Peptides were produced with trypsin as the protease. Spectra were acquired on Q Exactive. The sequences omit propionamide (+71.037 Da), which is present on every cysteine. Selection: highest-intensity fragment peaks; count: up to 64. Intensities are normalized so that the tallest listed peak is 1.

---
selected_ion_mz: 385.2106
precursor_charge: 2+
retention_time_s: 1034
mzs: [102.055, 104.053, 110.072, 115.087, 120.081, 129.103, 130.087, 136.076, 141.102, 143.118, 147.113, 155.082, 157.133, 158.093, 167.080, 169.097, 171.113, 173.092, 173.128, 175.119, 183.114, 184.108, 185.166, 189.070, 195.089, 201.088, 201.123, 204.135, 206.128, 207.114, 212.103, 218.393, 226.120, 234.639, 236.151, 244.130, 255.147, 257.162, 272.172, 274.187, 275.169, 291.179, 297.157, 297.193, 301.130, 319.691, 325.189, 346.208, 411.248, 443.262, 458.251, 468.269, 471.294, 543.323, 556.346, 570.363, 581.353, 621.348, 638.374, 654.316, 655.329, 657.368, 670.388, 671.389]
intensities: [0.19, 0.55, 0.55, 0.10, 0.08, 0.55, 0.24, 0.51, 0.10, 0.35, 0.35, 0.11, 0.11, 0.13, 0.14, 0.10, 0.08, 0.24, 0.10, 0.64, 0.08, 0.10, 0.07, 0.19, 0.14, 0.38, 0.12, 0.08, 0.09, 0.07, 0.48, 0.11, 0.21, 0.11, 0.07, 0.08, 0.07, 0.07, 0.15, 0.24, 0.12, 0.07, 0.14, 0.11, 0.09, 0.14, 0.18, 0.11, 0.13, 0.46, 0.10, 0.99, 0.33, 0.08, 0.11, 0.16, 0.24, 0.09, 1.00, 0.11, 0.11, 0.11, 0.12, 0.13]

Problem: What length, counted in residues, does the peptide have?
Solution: 7 residues long.

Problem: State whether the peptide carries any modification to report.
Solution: No modifications to list.

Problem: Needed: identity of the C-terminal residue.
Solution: R (arginine).

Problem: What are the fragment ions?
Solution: {"175.119": "y1", "274.187": "y2", "411.248": "y3", "468.269": "y4", "234.639": "y4(2+)", "581.353": "y5", "291.179": "y5(2+)", "638.374": "y6", "319.691": "y6(2+)", "189.070": "b2", "158.093": "y1-17", "257.162": "y2-17", "621.348": "y6-17", "104.053": "Imm-M", "110.072": "Imm-H"}

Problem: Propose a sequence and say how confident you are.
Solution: {"MGIGHVR": 0.99}

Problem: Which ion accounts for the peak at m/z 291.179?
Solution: Ion y5(2+) is the peak at m/z 291.179: the last 5 residues (IGHVR), charge 2+.

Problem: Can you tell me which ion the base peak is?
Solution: Peak at m/z 638.374, assigned y6: the last 6 residues (GIGHVR), charge 1+.

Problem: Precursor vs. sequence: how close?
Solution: The expected m/z is 385.2105, making the error +0.2 ppm.